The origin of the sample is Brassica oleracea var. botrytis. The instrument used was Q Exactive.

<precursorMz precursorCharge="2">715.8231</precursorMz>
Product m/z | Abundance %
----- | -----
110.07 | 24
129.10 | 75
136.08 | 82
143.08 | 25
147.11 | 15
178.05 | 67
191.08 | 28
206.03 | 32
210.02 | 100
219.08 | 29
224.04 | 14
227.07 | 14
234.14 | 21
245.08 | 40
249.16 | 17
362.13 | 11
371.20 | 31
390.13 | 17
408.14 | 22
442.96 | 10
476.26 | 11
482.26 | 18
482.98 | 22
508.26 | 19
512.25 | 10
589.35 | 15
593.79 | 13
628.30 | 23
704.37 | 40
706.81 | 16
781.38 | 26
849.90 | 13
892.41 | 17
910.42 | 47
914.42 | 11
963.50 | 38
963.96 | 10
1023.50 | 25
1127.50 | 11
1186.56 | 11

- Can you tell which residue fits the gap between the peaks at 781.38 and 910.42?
  Gap 129.04: glutamate (E), residue mass 129.04.

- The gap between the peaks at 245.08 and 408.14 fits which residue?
  A difference of 163.06 is observed; it matches tyrosine (Y), residue mass 163.06.

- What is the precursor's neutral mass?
  Multiplying (m/z − 1.00728) by 2 gives a neutral mass of 1429.632 Da.

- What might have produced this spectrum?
  EDYLEC(cam)LHHSK (confidence 99%)

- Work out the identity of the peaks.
  110.07 -> H immonium, 129.10 -> y1-H2O, 136.08 -> Y immonium, 147.11 -> y1, 227.07 -> b2-H2O, 234.14 -> y2, 245.08 -> b2, 371.20 -> y3, 390.13 -> b3-H2O, 408.14 -> b3, 508.26 -> y4, 512.25 -> y8²⁺, 593.79 -> y9²⁺, 706.81 -> p-H2O²⁺, 781.38 -> y6, 892.41 -> y7-H2O, 910.42 -> y7, 1023.50 -> y8, 1186.56 -> y9

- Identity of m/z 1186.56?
  That's y9 at m/z 1186.56, in other words the last 9 residues (YLECLHHSK), charge 1+.